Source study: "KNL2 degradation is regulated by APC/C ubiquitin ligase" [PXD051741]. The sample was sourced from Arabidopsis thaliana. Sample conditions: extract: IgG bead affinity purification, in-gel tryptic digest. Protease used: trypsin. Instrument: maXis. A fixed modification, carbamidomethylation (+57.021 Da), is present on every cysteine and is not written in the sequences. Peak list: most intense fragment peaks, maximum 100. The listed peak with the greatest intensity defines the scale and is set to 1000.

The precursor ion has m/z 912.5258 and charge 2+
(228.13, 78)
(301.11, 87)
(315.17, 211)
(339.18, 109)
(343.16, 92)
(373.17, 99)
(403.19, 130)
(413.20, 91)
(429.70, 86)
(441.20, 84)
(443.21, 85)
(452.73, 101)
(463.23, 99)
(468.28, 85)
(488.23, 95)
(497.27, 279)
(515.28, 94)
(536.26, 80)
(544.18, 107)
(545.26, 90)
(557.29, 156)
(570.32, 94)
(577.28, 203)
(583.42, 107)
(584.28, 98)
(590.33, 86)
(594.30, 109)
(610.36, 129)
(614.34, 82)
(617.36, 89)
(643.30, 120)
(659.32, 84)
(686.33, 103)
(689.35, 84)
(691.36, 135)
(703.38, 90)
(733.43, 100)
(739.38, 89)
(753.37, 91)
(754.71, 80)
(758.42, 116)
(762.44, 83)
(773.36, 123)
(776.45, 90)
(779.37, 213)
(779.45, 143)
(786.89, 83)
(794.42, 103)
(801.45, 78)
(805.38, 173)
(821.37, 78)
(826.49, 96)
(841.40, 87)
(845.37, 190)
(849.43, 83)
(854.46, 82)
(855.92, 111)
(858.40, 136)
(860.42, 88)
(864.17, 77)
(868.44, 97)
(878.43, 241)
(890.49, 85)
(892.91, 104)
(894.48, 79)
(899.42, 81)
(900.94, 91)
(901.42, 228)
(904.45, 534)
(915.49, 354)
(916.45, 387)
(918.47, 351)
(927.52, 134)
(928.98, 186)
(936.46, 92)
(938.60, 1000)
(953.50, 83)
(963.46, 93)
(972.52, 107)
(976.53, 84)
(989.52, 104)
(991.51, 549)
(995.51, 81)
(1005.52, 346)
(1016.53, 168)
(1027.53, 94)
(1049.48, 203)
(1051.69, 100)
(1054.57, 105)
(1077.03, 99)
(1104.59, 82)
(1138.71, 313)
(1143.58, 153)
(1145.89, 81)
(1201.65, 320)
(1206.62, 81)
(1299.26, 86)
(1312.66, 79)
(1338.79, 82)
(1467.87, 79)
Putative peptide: TAIAEAESIPVLVEIIR, probability 90%
PTMs: none | Chemical formula: C82H142N20O26 | Share of listed intensity explained: 15% | Bond coverage: 7 of 16 | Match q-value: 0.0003 | Residues whose order the peaks leave open: T1-A2, I3-A4, P10-R17
Peak labels: 938.60 = y8, 1138.71 = y10, 557.29 = b6, 773.36 = b8, 686.33 = b7, 1051.69 = y9, 868.44 = b9-H2O, 826.49 = y15 2+, 1338.79 = y12, 1467.87 = y13